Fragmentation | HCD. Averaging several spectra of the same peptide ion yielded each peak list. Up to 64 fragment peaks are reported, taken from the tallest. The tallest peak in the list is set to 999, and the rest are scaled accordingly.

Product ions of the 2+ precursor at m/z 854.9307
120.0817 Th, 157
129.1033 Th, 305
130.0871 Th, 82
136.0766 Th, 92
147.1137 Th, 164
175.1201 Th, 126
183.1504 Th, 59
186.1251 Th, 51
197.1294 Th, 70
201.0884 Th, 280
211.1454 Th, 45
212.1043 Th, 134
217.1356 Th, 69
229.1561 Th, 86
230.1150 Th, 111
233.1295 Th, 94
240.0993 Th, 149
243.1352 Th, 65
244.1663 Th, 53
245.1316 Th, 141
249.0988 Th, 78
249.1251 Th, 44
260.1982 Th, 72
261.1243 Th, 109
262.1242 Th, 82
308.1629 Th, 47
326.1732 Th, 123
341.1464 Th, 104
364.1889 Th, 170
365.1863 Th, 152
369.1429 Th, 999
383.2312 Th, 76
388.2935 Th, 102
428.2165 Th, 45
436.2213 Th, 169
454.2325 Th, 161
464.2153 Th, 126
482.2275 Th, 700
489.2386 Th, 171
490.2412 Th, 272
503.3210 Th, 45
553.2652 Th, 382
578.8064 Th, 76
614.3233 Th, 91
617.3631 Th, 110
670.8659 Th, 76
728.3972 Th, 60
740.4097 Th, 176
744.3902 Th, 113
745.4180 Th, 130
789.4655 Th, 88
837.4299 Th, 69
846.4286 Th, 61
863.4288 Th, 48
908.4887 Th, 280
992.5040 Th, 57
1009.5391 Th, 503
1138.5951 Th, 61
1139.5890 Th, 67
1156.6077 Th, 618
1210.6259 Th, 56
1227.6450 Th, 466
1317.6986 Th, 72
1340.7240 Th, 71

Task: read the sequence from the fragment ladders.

Converting the precursor at m/z 854.9307 (2+) to neutral mass gives 1707.847 Da.

Beginning at water plus a proton (19.018), read the y ions from the C-terminus:
y1 147.1137: +128.0959 = K
y2 260.1982: +113.0845 = L/I
y3 388.2935: +128.0953 = K
y4 503.3210: +115.0275 = D
y5 617.3631: +114.0421 = N
y6 745.4180: +128.0549 = Q
y7 908.4887: +163.0707 = Y
y8 1009.5391: +101.0504 = T
y9 1156.6077: +147.0686 = F
y10 1227.6450: +71.0373 = A
y11 1340.7240: +113.0790 = L/I
From: last y ion; to: whole peptide (MH+); difference: 368.13 = a gap that this step does not resolve

The b series is read from the N-terminus and starts from a proton (1.007):
b ion 240.0993: +239.0920 = a gap that this step does not resolve
b ion 369.1429: +129.0436 = E
b ion 482.2275: +113.0846 = L/I
b ion 553.2652: +71.0377 = A

Combined: <gap 239.0920>ELAFTYQNDKLK. These steps give only the mass of each gap. Mass does not tell L from I, so L stands for either.

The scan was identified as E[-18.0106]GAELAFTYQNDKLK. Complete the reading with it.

239.0920: E[-18.0106]GA, 239.091 by calculation
Whole peptide: calculated 1707.847 Da, measured 1707.847.

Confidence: high
Assigned peaks: imm F at 120.0817, y1-H2O at 129.1033, y1-NH3 at 130.0871, imm Y at 136.0766, y1 at 147.1137, int AE at 201.0884, a3 at 212.1043, b3 at 240.0993, int EL at 243.1352, int FT at 249.1251, y2 at 260.1982, a4 at 341.1464, b4 at 369.1429, y3 at 388.2935, a5 at 454.2325, b5-H2O at 464.2153, b5 at 482.2275, y4 at 503.3210, b6 at 553.2652, y9^2 at 578.8064, y10^2 at 614.3233, y5 at 617.3631, y11^2 at 670.8659, y6-NH3 at 728.3972, y6 at 745.4180, precursor-NH3^2 at 846.4286, y7 at 908.4887, y8-NH3 at 992.5040, y8 at 1009.5391, y9-H2O at 1138.5951, y9-NH3 at 1139.5890, y9 at 1156.6077, y10-NH3 at 1210.6259, y10 at 1227.6450, y11 at 1340.7240